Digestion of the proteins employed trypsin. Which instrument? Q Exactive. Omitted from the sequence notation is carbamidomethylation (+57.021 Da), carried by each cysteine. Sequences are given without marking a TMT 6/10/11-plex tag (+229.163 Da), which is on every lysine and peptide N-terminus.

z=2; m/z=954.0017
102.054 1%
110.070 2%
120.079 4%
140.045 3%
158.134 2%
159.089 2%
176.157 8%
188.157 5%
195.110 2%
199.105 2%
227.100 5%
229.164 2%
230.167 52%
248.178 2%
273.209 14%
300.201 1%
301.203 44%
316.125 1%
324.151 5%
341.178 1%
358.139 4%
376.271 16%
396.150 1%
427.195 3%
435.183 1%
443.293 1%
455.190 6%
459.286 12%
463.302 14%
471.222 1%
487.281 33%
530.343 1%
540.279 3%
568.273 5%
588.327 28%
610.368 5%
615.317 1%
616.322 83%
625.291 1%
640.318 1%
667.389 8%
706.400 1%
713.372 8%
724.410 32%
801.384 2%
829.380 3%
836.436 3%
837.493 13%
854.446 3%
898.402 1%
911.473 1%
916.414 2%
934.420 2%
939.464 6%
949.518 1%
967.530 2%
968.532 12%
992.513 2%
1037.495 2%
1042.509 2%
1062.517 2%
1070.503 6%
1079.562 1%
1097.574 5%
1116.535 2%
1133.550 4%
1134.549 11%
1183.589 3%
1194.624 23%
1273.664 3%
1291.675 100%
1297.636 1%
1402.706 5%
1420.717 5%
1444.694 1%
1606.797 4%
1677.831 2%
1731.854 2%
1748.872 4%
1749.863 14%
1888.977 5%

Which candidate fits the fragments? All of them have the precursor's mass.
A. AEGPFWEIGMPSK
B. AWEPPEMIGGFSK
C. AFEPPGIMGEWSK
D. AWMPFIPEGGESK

Option B: AWEPPEMIGGFSK. Counting the matched b and y ions gives 6 for A, 21 for B, 6 for C and 8 for D.

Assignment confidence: 0.99
What each peak is: 1291.675 [y10], 616.322 [b3], 230.167 [whole tag], 301.203 [b1], 487.281 [b2], 724.410 [y5], 588.327 [a3], 1194.624 [y9], 376.271 [y1], 273.209 [a1], 463.302 [y2], 837.493 [y6], 968.532 [y7], 459.286 [a2], 667.389 [y4], 713.372 [b4], 455.190 [PPEM internal], 939.464 [b6], 1070.503 [b7], 610.368 [y3], 1402.706 [y11-18], 1097.574 [y8], 227.100 [EP internal], 568.273 [PPEMI internal], 1420.717 [y11], 324.151 [EPP internal], 358.139 [PEM internal], 1606.797 [y12], 120.079 [F immonium], 1183.589 [b8], 1273.664 [y10-18], 195.110 [PP internal], 199.105 [EP-28 internal], 159.089 [W immonium], 1042.509 [a7], 625.291 [PPEMIG internal], 1297.636 [b10], 1444.694 [b11], 706.400 [y5-18], 471.222 [PEMI internal], 1079.562 [y8-18], 911.473 [a6], 102.054 [E immonium], 316.125 [WE internal]